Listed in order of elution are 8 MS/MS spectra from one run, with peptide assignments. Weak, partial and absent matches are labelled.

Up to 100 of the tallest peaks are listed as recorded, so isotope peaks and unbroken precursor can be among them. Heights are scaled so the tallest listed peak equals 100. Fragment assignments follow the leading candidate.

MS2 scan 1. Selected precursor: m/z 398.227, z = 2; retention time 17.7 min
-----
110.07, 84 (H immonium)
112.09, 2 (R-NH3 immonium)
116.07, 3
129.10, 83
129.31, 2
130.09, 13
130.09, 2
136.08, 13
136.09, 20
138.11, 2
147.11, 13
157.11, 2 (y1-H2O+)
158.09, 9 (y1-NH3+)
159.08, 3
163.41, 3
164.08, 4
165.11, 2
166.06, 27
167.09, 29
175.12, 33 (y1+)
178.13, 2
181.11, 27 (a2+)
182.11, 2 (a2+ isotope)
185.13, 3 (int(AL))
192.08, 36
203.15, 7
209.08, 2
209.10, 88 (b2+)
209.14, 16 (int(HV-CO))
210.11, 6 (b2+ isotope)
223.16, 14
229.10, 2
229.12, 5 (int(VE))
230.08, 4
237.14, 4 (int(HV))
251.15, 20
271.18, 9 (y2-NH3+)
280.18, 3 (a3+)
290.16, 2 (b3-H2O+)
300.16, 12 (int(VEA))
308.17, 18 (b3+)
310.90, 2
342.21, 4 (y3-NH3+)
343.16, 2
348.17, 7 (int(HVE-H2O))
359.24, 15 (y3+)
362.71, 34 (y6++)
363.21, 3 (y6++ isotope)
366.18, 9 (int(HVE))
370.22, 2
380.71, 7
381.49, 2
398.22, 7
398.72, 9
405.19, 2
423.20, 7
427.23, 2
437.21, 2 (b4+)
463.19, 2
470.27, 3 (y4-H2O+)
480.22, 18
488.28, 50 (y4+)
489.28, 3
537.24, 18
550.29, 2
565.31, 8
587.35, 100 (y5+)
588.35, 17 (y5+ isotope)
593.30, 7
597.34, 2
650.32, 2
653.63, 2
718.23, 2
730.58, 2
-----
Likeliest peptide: AHVEALR (0.85)
Formula: C34H58N12O10; Matched intensity: 58%

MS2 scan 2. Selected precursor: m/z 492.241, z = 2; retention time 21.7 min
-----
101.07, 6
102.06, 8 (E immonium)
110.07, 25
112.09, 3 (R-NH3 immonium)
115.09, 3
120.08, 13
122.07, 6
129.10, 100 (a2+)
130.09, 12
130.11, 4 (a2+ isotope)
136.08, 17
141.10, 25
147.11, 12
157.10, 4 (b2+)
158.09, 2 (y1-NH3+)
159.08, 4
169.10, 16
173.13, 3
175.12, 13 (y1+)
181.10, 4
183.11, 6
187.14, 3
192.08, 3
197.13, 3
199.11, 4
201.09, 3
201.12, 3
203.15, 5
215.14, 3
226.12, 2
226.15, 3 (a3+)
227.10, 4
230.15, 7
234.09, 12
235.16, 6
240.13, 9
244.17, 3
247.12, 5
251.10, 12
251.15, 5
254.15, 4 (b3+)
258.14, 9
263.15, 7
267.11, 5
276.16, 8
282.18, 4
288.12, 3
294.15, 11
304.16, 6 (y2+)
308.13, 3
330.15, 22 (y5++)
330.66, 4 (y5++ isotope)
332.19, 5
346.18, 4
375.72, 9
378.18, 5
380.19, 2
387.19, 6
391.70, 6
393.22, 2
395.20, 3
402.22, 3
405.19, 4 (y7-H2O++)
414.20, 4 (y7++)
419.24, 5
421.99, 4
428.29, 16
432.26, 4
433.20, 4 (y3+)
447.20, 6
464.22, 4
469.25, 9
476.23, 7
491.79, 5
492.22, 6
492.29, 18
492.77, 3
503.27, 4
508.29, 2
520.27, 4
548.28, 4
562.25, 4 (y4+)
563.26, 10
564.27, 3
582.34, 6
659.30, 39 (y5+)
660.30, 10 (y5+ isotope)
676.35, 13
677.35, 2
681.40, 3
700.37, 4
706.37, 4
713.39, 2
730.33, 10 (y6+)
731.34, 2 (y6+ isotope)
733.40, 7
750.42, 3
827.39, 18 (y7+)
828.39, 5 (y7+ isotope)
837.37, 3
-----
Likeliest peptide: GVPAPEEER (0.90)
Formula: C41H66N12O16; Matched intensity: 35%

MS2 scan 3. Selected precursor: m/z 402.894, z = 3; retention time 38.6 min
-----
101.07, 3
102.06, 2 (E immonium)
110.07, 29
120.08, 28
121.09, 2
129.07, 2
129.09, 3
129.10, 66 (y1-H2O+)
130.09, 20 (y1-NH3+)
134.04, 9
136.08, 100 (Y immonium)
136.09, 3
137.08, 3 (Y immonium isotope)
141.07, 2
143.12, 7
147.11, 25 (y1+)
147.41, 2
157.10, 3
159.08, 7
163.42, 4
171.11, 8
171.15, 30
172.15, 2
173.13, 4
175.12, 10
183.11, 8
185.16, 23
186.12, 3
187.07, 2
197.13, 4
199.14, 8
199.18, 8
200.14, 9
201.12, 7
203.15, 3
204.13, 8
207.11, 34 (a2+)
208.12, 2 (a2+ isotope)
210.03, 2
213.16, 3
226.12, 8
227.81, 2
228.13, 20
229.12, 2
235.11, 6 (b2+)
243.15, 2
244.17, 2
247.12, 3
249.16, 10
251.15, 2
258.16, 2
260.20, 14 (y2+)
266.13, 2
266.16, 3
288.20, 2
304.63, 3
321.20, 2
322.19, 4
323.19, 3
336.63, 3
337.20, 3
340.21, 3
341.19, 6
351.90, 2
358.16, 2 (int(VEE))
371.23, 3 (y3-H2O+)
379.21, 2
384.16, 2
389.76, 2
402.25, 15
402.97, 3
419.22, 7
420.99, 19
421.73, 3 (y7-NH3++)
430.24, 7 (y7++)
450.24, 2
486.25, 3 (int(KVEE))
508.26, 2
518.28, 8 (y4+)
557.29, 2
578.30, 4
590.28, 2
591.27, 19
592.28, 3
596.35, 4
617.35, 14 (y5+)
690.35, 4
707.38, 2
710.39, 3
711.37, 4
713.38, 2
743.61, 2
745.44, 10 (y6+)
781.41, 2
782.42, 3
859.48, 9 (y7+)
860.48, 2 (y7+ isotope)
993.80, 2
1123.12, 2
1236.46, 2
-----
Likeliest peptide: AYINKVEELK (0.95)
Formula: C55H91N13O17; Matched intensity: 43%

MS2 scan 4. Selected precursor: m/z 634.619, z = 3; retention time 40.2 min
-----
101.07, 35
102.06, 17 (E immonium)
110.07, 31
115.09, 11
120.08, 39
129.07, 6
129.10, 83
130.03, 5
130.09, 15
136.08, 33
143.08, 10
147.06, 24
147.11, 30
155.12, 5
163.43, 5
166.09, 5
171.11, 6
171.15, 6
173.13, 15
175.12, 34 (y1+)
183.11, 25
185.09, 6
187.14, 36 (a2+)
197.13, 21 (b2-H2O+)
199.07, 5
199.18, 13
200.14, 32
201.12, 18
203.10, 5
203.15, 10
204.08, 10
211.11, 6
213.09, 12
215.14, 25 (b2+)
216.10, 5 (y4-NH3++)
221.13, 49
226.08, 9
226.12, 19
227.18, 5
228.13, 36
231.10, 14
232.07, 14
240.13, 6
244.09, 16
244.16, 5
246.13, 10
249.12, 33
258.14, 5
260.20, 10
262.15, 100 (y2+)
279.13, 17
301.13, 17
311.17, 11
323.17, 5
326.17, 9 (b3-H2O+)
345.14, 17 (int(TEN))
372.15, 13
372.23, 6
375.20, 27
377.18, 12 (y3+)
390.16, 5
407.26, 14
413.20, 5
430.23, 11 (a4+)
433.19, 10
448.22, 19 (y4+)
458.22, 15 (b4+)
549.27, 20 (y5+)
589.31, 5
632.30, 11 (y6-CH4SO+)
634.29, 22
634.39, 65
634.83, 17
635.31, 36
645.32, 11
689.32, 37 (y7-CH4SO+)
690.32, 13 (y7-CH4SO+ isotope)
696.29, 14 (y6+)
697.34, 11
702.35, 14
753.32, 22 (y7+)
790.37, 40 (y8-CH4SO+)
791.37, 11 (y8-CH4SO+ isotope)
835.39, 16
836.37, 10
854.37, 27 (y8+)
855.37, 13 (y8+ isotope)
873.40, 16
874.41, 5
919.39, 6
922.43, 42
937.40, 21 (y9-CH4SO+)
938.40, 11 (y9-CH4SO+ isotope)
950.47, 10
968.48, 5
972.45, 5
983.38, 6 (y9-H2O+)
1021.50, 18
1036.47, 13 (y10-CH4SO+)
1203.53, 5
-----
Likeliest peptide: ITENIGC[+71.0371]VM[+15.9949]TGM[+15.9949]TADSR (0.90)

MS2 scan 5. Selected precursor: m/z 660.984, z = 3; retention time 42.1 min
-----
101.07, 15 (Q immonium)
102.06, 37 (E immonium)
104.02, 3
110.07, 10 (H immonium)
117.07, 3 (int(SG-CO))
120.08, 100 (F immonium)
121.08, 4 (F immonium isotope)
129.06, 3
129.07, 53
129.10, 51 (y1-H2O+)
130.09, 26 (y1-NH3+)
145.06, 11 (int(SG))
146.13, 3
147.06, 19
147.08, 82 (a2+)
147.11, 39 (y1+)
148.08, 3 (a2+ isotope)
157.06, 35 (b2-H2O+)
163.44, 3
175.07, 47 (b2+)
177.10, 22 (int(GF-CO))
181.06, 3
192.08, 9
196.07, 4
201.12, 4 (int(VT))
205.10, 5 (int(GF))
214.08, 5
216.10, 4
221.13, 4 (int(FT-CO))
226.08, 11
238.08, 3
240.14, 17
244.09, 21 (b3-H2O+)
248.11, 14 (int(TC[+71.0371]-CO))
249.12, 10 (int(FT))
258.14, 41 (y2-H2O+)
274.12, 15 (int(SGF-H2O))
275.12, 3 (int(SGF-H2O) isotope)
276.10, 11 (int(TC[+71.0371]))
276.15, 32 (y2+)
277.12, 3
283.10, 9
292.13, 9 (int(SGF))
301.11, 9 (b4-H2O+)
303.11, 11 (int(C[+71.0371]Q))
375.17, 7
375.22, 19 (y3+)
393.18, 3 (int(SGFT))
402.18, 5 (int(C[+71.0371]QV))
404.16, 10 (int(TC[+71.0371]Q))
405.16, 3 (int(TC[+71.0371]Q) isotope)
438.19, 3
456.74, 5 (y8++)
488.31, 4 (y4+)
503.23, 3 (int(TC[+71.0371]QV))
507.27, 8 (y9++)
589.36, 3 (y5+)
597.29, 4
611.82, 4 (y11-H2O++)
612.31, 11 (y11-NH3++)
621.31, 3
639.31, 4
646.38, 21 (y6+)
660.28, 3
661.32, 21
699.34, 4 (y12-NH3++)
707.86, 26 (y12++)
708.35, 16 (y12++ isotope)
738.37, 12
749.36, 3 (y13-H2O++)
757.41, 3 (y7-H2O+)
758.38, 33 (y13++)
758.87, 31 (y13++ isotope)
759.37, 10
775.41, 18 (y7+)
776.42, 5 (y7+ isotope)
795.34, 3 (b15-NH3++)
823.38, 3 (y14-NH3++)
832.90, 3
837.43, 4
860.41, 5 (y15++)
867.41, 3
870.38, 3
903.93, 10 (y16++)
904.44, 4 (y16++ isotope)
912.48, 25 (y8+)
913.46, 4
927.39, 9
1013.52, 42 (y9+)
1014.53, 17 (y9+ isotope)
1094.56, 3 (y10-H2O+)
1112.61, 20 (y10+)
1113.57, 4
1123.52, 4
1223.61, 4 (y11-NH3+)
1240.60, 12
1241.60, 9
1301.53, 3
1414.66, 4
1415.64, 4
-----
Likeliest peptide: SSSGFTC[+71.0371]QVTHEGTIVEK (0.90)

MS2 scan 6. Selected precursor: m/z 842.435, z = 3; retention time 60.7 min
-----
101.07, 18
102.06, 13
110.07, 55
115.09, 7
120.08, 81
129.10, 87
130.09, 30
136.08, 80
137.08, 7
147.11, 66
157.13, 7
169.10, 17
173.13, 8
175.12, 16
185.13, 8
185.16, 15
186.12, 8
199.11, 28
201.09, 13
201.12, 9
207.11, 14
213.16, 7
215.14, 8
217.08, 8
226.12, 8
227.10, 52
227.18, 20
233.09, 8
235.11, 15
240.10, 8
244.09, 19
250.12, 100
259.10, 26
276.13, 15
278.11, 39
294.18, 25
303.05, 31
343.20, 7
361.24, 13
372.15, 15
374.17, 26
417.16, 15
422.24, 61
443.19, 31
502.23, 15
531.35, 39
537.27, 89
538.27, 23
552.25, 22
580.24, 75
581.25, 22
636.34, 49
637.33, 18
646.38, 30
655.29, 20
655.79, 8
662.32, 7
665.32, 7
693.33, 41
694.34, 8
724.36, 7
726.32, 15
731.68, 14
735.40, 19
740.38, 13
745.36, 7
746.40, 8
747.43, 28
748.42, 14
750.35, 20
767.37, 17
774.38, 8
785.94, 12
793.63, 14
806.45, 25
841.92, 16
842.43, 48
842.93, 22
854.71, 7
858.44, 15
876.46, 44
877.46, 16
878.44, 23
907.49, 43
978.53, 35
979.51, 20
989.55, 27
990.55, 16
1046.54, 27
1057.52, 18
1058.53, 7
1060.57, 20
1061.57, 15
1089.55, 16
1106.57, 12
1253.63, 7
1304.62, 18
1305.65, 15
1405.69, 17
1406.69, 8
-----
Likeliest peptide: unidentified

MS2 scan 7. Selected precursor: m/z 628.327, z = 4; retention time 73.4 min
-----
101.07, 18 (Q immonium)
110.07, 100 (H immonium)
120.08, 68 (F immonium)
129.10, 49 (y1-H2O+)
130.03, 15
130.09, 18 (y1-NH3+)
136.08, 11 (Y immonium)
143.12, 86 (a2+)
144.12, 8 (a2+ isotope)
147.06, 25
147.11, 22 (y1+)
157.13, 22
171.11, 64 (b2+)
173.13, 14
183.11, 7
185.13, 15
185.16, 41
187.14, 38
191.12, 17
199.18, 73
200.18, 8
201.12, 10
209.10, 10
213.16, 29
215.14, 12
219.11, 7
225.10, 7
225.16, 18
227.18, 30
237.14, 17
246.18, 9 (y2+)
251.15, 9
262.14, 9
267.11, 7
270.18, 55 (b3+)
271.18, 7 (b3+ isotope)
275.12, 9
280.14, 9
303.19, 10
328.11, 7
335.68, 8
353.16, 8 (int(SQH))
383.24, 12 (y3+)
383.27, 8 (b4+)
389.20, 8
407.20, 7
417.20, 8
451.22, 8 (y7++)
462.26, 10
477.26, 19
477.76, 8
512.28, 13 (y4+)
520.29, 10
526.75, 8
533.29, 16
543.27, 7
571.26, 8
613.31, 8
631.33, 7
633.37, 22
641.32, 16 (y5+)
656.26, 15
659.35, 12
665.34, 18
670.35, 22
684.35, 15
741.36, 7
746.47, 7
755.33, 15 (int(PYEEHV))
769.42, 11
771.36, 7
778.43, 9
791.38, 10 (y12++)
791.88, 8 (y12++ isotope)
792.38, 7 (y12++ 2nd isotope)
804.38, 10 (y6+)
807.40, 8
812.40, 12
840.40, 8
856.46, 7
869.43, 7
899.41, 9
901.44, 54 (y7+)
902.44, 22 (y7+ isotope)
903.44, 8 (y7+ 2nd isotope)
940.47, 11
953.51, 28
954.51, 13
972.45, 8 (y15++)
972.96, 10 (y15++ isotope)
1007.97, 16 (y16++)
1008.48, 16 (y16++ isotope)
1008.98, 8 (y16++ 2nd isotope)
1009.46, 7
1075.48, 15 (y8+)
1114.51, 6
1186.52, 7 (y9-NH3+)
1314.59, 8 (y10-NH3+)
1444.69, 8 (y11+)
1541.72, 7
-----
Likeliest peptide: GLVLIAFSQHLQQC[+71.0371]PYEEHVK (0.90)

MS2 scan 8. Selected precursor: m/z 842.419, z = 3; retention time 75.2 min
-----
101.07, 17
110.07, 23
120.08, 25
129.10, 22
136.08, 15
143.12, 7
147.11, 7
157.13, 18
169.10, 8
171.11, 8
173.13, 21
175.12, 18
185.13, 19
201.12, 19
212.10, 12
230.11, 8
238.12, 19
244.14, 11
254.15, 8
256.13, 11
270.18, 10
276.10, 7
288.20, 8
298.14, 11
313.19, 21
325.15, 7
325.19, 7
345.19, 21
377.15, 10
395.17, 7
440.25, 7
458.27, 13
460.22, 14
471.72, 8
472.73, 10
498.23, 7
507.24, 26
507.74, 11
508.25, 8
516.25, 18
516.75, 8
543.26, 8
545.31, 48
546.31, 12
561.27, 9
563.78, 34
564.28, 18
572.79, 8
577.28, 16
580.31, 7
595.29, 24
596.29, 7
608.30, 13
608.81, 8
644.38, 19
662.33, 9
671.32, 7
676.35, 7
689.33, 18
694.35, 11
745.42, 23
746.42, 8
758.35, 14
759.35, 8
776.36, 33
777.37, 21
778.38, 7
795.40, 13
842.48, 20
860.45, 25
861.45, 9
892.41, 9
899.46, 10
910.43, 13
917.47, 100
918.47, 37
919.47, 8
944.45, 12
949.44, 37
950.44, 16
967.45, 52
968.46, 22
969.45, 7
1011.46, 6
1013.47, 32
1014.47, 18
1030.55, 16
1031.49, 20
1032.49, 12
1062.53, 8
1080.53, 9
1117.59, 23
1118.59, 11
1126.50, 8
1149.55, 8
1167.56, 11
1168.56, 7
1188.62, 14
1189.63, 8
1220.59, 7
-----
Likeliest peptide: unknown

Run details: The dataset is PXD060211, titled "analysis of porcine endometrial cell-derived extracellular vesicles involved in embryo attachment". The specimen is from Sus scrofa domesticus. The study asks how hormone treatment of primary porcine endometrial cells changes the protein cargo of their secreted extracellular vesicles and their effect on embryo attachment. Vesicles from untreated cells and from cells treated with diestrus-like estradiol plus progesterone were compared by proteomics, with three biological replicates per group. Recorded for this sample: strain: primary endometrial cells; material: extracellular vesicles from cell culture medium; medium: DMEM without fetal bovine serum. Digestion: trypsin. Source instrument: Q Exactive.